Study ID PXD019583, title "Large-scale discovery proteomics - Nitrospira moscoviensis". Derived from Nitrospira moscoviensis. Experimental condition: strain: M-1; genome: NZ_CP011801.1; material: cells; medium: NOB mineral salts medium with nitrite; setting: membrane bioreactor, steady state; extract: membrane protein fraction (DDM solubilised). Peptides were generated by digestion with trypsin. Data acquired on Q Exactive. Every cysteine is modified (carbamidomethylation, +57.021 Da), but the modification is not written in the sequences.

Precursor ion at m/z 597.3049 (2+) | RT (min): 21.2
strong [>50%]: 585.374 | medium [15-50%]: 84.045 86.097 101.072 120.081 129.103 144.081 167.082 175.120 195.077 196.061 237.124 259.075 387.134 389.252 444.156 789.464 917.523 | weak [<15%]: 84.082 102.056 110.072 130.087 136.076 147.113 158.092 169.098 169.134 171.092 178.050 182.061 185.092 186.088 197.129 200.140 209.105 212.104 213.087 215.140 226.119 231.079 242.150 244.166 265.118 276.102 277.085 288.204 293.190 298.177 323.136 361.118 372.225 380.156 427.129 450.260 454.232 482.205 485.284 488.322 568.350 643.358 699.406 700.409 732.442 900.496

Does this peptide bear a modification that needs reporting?
Yes, the peptide has oxidation on M2.

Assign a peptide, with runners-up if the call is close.
1) EM(+15.99)QGFPVTIR (confident, 99%)

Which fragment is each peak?
585.374: y5; 101.072: immonium Q; 259.075: b2-H2O; 444.156: b4-H2O; 789.464: y7; 175.120: y1; 917.523: y8; 86.097: immonium L/I; 84.045: immonium E-H2O; 387.134: b3-H2O; 120.081: immonium F; 389.252: y3; 732.442: y6; 213.087: b2-CH4SO; 900.496: y8-NH3; 276.102: int(M(+15.99)Q); 277.085: b2; 169.134: int(PV-CO); 568.350: y5-NH3; 186.088: int(QG); 102.056: a1; 293.190: y5++; 298.177: int(PVT); 215.140: int(TI); 288.204: y2; 488.322: y4; 197.129: int(PV); 372.225: y3-NH3; 158.092: y1-NH3; 450.260: y8-H2O++

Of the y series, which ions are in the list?
y1, y2, y3, y4, y5, y6, y7 and y8.

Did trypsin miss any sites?
None present.